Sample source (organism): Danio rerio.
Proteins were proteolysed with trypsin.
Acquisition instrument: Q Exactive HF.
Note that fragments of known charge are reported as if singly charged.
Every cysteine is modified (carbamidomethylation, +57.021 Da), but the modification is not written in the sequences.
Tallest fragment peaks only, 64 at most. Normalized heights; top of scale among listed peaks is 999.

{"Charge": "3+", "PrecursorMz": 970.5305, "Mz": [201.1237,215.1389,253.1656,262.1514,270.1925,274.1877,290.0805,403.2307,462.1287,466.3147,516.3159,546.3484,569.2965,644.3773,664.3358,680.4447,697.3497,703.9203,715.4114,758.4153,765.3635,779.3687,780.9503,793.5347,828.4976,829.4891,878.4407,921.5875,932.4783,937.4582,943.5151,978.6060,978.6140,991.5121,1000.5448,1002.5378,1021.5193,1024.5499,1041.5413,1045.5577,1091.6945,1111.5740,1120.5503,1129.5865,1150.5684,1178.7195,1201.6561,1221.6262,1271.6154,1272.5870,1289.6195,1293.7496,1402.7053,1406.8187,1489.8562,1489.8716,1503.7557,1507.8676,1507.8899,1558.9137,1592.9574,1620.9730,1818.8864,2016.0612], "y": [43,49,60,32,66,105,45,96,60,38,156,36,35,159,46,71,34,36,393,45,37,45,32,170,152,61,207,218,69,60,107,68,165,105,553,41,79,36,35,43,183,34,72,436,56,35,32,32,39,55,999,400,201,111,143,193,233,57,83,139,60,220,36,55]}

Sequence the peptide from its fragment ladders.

Neutral precursor mass: 2908.570 Da, from m/z 970.5305 at charge 3+.

In the y series, reading runs from the C-terminus and begins at water plus a proton (19.018):
y2 274.1877: +255.1699 = a gap consistent with R + V
y3 403.2307: +129.0430 = E
y4 516.3159: +113.0852 = L/I
y5 644.3773: +128.0614 = Q
y6 715.4114: +71.0341 = A
y7 828.4976: +113.0862 = L/I
y8 943.5151: +115.0175 = D
y9 1000.5448: +57.0297 = G
y10 1129.5865: +129.0417 = E
y11 1289.6195: +160.0330 = C(+57.02)
y12 1402.7053: +113.0858 = L/I
y13 1503.7557: +101.0504 = T
y ion 1818.8864: +315.1307 = a gap consistent with E + W
From the final y ion to the whole peptide (MH+): 1090.69 = a gap of unknown composition

Starting from a proton (1.007), the b series reads from the N-terminus:
b2 270.1925: +269.1852 = a gap consistent with L/I + R
b4 466.3147: +196.1222 = a gap consistent with P + V
b6 680.4447: +214.1300 = a gap consistent with L/I + T
b7 793.5347: +113.0900 = L/I
b8 921.5875: +128.0528 = Q
b9 978.6060: +57.0185 = G
b10 1091.6945: +113.0885 = L/I
b11 1178.7195: +87.0250 = S
b12 1293.7496: +115.0301 = D
b13 1406.8187: +113.0691 = L/I

Partial sequence: {269.1852}{196.1222}{214.1300}LQGLSDLTLCEGDLAQLE{255.1699}. Any L could be I.

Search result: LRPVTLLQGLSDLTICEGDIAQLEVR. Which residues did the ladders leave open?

269.1852: LR, 269.185 by calculation
196.1222: PV, 196.121 by calculation
214.1300: TL, 214.132 by calculation
255.1699: VR, 255.170 by calculation
The peptide's calculated mass is 2908.569 Da.

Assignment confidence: 0.99
Fragment ions: y2 +VR = 274.1877; y3 +E = 403.2307; y4 +L = 516.3159; y5 +Q = 644.3773; y6 +A = 715.4114; y7 +I = 828.4976; y8 +D = 943.5151; y9 +G = 1000.5448; y10 +E = 1129.5865; y11 +C = 1289.6195; y12 +I = 1402.7053; y13 +T = 1503.7557; y16 +SDL = 1818.8864; b2 +LR = 270.1925; b4 +PV = 466.3147; b6 +TL = 680.4447; b7 +L = 793.5347; b8 +Q = 921.5875; b9 +G = 978.6060; b10 +L = 1091.6945; b10 2+ = 546.3484; b11 +S = 1178.7195; b12 +D = 1293.7496; b13 +L = 1406.8187; b13 2+ = 703.9203; b14 +T = 1507.8899; b15 +I = 1620.9730; b19 2+ = 1041.5413; y10-H2O = 1111.5740; y11-H2O = 1271.6154; y11-NH3 = 1272.5870; b2-NH3 = 253.1656; b14-H2O = 1489.8716; VT internal = 201.1237; TL internal = 215.1389; CE internal = 290.0805; CEGD internal = 462.1287